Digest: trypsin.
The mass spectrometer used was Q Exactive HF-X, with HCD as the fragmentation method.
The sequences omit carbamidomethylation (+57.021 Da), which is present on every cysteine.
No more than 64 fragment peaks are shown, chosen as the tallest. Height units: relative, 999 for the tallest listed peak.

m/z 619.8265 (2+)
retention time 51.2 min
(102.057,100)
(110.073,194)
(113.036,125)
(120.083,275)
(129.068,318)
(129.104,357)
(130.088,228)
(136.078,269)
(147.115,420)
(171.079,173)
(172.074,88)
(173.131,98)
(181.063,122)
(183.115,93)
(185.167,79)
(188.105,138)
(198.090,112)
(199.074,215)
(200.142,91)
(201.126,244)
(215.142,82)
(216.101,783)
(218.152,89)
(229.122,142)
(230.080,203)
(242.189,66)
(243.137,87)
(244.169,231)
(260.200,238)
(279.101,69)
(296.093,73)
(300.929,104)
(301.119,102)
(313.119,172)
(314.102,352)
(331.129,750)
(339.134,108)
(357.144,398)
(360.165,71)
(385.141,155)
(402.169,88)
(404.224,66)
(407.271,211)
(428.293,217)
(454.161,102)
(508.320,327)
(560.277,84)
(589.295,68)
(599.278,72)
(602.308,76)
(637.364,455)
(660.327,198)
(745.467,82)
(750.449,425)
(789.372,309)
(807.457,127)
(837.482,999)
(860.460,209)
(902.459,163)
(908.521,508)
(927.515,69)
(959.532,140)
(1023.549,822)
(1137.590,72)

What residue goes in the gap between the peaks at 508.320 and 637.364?
The residue mass of glutamate (E) is 129.043, which matches the gap of 129.044.

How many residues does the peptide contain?
The peptide has 11 residues.

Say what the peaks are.
147.115 y1 +K; 260.200 y2 +L; 407.271 y3 +F; 508.320 y4 +T; 637.364 y5 +E; 750.449 y6 +I; 837.482 y7 +S; 908.521 y8 +A; 1023.549 y9 +D; 1137.590 y10 +N; 216.101 b2 +TN; 331.129 b3 +D; 402.169 b4 +A; 129.104 y1-H2O; 130.088 y1-NH3; 242.189 y2-H2O; 198.090 b2-H2O; 199.074 b2-NH3; 313.119 b3-H2O; 314.102 b3-NH3; 385.141 b4-NH3; 188.105 a2; 173.131 int. SI-CO; 183.115 int. SI-H2O; 201.126 int. SI; 215.142 int. IE-CO; 230.080 int. ND; 243.137 int. IE; 301.119 int. NDA; 102.057 imm(E); 120.083 imm(F)

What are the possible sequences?
TNDASIETFLK, 0.99

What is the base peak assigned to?
mz=837.482; ion=y7; description=the last 7 residues (SIETFLK), charge 1+

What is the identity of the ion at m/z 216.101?
The ion observed at m/z 216.101 is b2. It represents the first 2 residues (TN), charge 1+.

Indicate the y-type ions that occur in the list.
y1, y2, y3, y4, y5, y6, y7, y8, y9 and y10.